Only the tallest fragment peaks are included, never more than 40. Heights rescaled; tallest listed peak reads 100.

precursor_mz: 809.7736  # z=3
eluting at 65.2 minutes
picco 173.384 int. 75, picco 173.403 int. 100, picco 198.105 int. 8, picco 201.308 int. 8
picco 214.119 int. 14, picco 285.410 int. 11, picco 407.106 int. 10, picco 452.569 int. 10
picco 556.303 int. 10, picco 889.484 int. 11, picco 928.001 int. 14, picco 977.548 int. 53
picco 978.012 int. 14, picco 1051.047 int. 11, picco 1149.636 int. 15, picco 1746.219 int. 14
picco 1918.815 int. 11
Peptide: VNIFVSDFGSVLTAPAVAVGQAHK (0.60)
Precursor neutral mass: 2426.299 Da
Peaks accounted for: b2 = 214.119; b5-NH3 = 556.303; y19^2 = 928.001; y10 = 977.548; y21^2 = 1051.047; y12 = 1149.636

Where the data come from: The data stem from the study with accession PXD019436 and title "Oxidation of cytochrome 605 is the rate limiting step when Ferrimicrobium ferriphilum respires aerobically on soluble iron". Sample organism: Ferrimicrobium acidiphilum DSM 19497. Proteins were proteolysed with trypsin. Instrument: Orbitrap Fusion, HCD.